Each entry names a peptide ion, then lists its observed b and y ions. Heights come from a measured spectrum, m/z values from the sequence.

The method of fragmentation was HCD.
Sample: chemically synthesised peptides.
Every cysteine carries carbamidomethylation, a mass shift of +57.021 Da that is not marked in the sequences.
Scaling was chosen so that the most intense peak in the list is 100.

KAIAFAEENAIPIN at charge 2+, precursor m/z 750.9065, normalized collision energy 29
343.20[100] = y3
1158.62[34] = b11
1045.53[21] = b10
246.14[8] = y2
133.06[7] = y1
523.27[4] = b10 2+
531.33[4] = b5
974.49[4] = b9
602.37[3] = b6
731.41[3] = b7
860.45[3] = b8
384.26[2] = b4
456.28[2] = y4
487.75[2] = b9 2+
641.36[2] = y6
313.22[1] = b3

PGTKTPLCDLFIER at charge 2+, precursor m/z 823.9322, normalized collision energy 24
1162.59[100] = y9
485.27[51] = b5
1263.64[37] = y10
384.22[32] = b4
677.40[16] = y5
256.13[14] = b3
696.37[11] = y11 2+
746.90[11] = y12 2+
970.47[10] = b9
175.12[7] = y1
775.41[7] = y13 2+
417.25[3] = y3
952.46[3] = y7
155.08[2] = b2
304.16[2] = y2
564.31[2] = y4
695.41[2] = b7
1472.75[2] = b13

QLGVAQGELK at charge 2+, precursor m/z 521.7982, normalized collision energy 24
645.36[100] = y6
801.45[63] = y8
446.26[21] = y4
574.32[21] = y5
242.15[19] = b2
260.20[12] = y2
401.23[8] = y8 2+
147.11[6] = y1
744.43[5] = y7
914.53[5] = y9
299.17[4] = b3
398.24[4] = b4
323.18[3] = y6 2+
372.72[3] = y7 2+
469.28[3] = b5

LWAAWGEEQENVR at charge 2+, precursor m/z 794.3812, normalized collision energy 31
960.44[100] = y8
1146.52[72] = y9
1288.59[69] = y11
300.17[59] = b2
371.21[49] = b3
1217.55[47] = y10
774.37[18] = y6
442.24[14] = b4
903.42[14] = y7
645.33[13] = y5
175.12[9] = y1
388.23[8] = y3
628.32[7] = b5
517.27[5] = y4
573.76[4] = y9 2+
274.19[3] = y2
685.35[2] = b6
1200.53[1] = b10
1474.67[1] = y12

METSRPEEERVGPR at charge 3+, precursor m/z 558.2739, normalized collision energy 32
357.21[100] = y6 2+
960.41[34] = b8
421.73[26] = y7 2+
534.78[20] = y9 2+
292.68[17] = y5 2+
261.09[14] = b2
831.37[12] = b7
175.12[10] = y1
605.27[9] = b5
428.26[8] = y4
706.87[8] = y12 2+
623.28[7] = b10 2+
329.19[6] = y3
749.85[6] = b13 2+
771.39[6] = y13 2+
701.33[3] = b12 2+
1089.45[3] = b9

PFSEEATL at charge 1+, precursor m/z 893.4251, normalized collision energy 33
461.20[100] = b4
590.25[88] = b5
661.28[69] = b6
233.15[59] = y2
332.16[56] = b3
245.13[44] = b2
762.33[22] = b7

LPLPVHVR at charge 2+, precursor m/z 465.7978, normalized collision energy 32
607.37[100] = y5
211.14[38] = b2
304.19[31] = y5 2+
720.45[20] = y6
817.50[11] = y7
409.26[7] = y7 2+
411.25[7] = y3
510.31[5] = y4
175.12[4] = y1
360.73[4] = y6 2+
324.23[3] = b3
274.19[1] = y2

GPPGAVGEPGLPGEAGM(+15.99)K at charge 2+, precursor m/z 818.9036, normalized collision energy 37
705.32[100] = y7
155.08[95] = b2
380.19[53] = b5
972.48[52] = y10
479.26[31] = b6
252.13[21] = b3
309.16[19] = b4
665.33[17] = b8
422.21[12] = y4
351.17[10] = y3
1158.55[10] = y12
536.28[9] = b7
818.41[9] = y8
1482.73[9] = y16
147.11[7] = y1
294.15[7] = y2
762.38[7] = b9
875.43[7] = y9
932.48[7] = b11
1257.61[5] = y13
819.40[3] = b10

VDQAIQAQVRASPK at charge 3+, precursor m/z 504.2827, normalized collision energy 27
584.84[100] = y11 2+
706.39[96] = y13 2+
549.32[69] = y10 2+
648.87[65] = y12 2+
492.78[56] = y9 2+
215.10[24] = b2
428.75[17] = y8 2+
343.16[15] = b3
244.17[13] = y2
414.20[13] = b4
856.50[12] = y8
984.56[10] = y9
655.34[9] = b6
147.11[8] = y1
393.24[3] = y7 2+
657.40[3] = y6
558.34[2] = y5
726.38[2] = b7
785.46[2] = y7

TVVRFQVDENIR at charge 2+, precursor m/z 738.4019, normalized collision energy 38
175.12[100] = y1
531.29[84] = y4
945.52[65] = b8
201.12[59] = b2
1020.51[42] = y8
288.20[41] = y2
731.42[33] = b6
745.38[27] = y6
1188.60[27] = b10
402.25[26] = y3
1074.56[21] = b9
873.44[19] = y7
646.32[18] = y5
456.29[16] = b4
603.36[13] = b5
830.49[10] = b7
300.19[6] = b3
588.81[4] = y9 2+
638.34[4] = y10 2+
366.21[2] = b6 2+
1301.68[2] = b11
687.88[1] = y11 2+

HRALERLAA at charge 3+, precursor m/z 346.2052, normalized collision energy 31
382.22[100] = b6 2+
147.59[54] = b2 2+
450.27[47] = y8 2+
559.32[33] = y5
672.40[20] = y6
743.44[18] = y7
183.11[15] = b3 2+
161.09[14] = y2
304.17[14] = b5 2+
438.76[14] = b7 2+
294.17[13] = b2
607.33[13] = b5
365.20[11] = b3
474.28[10] = b8 2+
239.65[7] = b4 2+
478.29[7] = b4

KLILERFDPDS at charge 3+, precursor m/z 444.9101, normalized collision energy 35
106.05[100] = y1
508.30[81] = b8 2+
355.27[17] = b3
242.19[16] = b2
614.34[9] = b10 2+
556.83[7] = b9 2+
221.08[6] = y2
377.25[6] = b6 2+
318.13[4] = y3
450.79[4] = b7 2+
468.35[4] = b4
1015.59[4] = b8

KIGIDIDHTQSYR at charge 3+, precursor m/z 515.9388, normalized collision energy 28
652.82[100] = y11 2+
709.36[52] = y12 2+
654.32[19] = y5
567.76[15] = y9 2+
553.27[12] = y4
396.19[11] = y6 2+
242.19[7] = b2
446.75[7] = b8 2+
906.41[7] = y7
425.21[6] = y3
527.32[6] = b5
624.30[6] = y10 2+
755.43[6] = b7
791.38[6] = y6
497.27[5] = b9 2+
175.12[3] = y1
453.71[3] = y7 2+
327.66[2] = y5 2+
1134.52[2] = y9
561.30[1] = b10 2+
1019.49[1] = y8

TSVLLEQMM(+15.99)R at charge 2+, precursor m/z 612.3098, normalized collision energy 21
710.30[100] = y5
823.38[95] = y6
936.46[74] = y7
401.24[54] = b4
288.16[41] = b3
518.27[41] = y8 2+
581.25[36] = y4
514.32[27] = b5
1035.53[18] = y8
453.19[16] = y3
175.12[14] = y1
189.09[14] = b2
322.15[11] = y2
771.42[8] = b7
643.37[7] = b6
468.74[4] = y7 2+
1049.50[4] = b9